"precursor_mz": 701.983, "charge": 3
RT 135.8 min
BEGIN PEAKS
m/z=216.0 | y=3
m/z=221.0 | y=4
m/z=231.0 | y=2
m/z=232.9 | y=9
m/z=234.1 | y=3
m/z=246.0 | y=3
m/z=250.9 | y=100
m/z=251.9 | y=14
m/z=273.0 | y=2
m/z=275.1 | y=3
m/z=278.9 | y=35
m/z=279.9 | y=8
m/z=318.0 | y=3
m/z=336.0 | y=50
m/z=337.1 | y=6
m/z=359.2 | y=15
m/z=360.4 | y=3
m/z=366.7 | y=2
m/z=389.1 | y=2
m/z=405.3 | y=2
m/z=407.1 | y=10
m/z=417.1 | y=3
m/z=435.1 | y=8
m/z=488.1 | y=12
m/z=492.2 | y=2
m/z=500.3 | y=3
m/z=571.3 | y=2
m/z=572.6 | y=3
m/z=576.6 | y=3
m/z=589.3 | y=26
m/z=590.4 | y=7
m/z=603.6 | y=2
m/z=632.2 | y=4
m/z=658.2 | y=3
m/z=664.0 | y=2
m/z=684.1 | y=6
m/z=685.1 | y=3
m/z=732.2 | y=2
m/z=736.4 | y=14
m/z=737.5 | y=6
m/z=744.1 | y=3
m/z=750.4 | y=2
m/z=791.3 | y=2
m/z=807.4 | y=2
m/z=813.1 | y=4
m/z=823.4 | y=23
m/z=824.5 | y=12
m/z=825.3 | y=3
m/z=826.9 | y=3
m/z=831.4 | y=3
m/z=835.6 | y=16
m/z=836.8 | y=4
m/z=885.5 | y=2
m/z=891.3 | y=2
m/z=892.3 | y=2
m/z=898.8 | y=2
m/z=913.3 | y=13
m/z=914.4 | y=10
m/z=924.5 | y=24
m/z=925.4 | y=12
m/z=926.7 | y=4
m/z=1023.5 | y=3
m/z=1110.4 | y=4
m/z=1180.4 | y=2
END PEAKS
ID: DYGVGSDVYSVTSFTELAR with a calcium ion in place of two protons (+37.947 Da) (unlocalised)
Match probability: 0.90
Protein: Pyruvate dehydrogenase E1 component (aceE, P0AFG9)
Taxon: Escherichia coli
Observed mass: 2102.927 Da
Explained peaks: 246.0: y2; 359.2: y3; 488.1: y4; 589.3: y5; 736.4: y6; 823.4: y7; 924.5: y8; 1023.5: y9; 835.6: y15^2; 913.3: y17^2; 278.9: b2; 336.0: b3; 435.1: b4; 492.2: b5; 732.2: b7; 831.4: b8; 1180.4: b11; 571.3: y5-18; 417.1: b4-18; 632.2: b12-18^2; 250.9: a2; 407.1: a4; 590.4: y5 isotope; 737.5: y6 isotope; 824.5: y7 isotope; 925.4: y8 isotope

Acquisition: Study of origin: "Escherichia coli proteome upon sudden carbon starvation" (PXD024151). The material is from Escherichia coli. Sample details: material: cells. Enzymatic digestion was performed using trypsin. The mass spectrometer used was LTQ Orbitrap Elite, with CID as the fragmentation method. Fragments were measured at unit resolution, so match them within 0.5 m/z.